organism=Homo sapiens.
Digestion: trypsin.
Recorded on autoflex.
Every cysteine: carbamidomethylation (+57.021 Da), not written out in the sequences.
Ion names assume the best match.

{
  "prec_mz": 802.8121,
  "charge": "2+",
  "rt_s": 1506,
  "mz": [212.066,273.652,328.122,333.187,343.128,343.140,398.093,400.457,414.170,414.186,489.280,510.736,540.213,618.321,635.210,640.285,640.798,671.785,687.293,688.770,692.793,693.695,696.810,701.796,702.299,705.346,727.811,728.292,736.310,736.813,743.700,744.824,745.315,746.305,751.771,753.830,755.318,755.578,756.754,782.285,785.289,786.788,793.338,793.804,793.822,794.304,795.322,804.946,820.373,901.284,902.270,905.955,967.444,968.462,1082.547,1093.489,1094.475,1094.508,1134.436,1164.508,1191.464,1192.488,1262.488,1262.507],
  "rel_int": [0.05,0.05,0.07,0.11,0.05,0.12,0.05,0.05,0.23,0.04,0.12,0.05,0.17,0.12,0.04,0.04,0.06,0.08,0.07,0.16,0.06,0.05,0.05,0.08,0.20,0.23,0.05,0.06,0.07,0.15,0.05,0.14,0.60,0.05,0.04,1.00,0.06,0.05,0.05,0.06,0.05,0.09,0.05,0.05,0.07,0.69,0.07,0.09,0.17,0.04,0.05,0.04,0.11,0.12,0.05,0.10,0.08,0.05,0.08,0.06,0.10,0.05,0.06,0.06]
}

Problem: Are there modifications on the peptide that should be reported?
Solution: Yes. Modification(s): phosphorylation on S6.

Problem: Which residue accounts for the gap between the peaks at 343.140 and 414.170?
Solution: Gap: 71.030 | Match: alanine (A) | Residue mass: 71.037

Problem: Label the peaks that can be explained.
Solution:
m/z 333.187: y3 +ASR
m/z 489.280: y5 +GV
m/z 618.321: y6 +E
m/z 705.346: y7 +S
m/z 820.373: y8 +D
m/z 967.444: y9 +F
m/z 1134.436: y10 +S[Phospho]
m/z 1191.464: y11 +G
m/z 1262.507: y12 +A
m/z 688.770: y13(2+) +N
m/z 343.140: b3 +NNN
m/z 414.170: b4 +A
m/z 1093.489: y11-H3PO4
m/z 1164.508: y12-H3PO4
m/z 696.810: y14-H3PO4(2+)
m/z 212.066: b2-NH3
m/z 540.213: b6-H3PO4
m/z 687.293: b7-H3PO4
m/z 753.830: prec-H3PO4(2+)
m/z 793.822: prec-H2O(2+)
m/z 794.304: prec-NH3(2+)

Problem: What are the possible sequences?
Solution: NNNAGS[Phospho]FDSEGVASR
Chance of being right: 99%
Not ruled out: -

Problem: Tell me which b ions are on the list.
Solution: b3 and b4.